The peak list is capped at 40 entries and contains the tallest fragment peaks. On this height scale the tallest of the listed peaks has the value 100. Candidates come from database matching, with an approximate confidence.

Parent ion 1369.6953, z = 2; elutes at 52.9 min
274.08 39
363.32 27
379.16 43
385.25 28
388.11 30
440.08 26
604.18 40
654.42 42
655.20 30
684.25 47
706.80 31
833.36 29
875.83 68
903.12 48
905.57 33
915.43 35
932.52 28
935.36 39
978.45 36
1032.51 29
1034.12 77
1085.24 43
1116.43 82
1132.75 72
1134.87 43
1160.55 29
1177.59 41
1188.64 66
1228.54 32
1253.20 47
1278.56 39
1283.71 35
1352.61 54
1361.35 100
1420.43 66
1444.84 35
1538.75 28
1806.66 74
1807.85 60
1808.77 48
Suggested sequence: LAAESVTFIGPDTHAIHAMGDKIESK
Certainty: 90%
PTMs: none; Formula: C120H192N32O39S; Monoisotopic mass: 2737.3745 Da; Matched intensity: 40%; Cleavages seen: 9 of 25; Species: Xenopus laevis; Observed mass: 2737.376 Da; Residues the ladder does not order: L1-E4, S5-T7, F8-I9, P11-A15, I16-H17, A18-D21, K22-I23, S25-K26
Ions assigned: 363.32: y3, 604.18: y5, 978.45: y9, 1228.54: y11, 875.83: y16(2+), 1806.66: y17, 1034.12: y19(2+), 1177.59: y22(2+), 385.25: b4, 932.52: b9, 1188.64: b23(2+), 1253.20: b24(2+), 1361.35: p-NH3(2+), 1807.85: y17 iso1

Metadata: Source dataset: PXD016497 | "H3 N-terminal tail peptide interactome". The biological material was derived from Xenopus laevis. Proteins were cut into peptides with trypsin. Tandem mass spectra were obtained on Orbitrap Fusion by means of HCD fragmentation. Fragment m/z values are accurate only to about 0.5.